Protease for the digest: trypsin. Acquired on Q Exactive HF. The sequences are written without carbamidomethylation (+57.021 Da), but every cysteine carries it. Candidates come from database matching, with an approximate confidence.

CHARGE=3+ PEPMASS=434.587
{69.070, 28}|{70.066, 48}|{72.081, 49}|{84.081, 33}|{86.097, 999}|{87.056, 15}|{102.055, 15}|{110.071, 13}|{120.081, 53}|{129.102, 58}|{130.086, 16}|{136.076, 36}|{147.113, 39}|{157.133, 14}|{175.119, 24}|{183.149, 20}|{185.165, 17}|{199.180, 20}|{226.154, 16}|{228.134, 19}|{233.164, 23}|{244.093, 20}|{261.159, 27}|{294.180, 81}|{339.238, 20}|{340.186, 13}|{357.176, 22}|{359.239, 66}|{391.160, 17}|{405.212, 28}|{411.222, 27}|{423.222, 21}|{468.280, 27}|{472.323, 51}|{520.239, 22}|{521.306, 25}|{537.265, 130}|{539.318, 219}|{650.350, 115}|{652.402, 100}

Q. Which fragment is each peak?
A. 147.113 is y(1), 294.180 is y(2), 423.222 is y(3), 537.265 is y(4), 650.350 is y(5), 226.154 is b(2), 339.238 is b(3), 468.280 is b(4), 539.318 is b(5), 652.402 is b(6), 129.102 is y(1)-H2O, 130.086 is y(1)-NH3, 405.212 is y(3)-H2O, 520.239 is y(4)-NH3, 521.306 is b(5)-H2O, 261.159 is b(5)-H2O++, 228.134 is LN internal, 244.093 is NE internal, 340.186 is PIE internal, 357.176 is LNE internal, 391.160 is NEF internal, 411.222 is PIEA internal, 70.066 is imm. P, 84.081 is imm. K-NH3, 86.097 is imm. L/I, 87.056 is imm. N, 102.055 is imm. E, 120.081 is imm. F

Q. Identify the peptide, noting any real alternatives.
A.
1. KPIEAILNEFK: almost certain, 99%

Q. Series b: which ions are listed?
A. b2, b3, b4, b5 and b6.

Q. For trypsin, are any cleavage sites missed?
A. None.

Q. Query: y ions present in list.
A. y1, y2, y3, y4 and y5.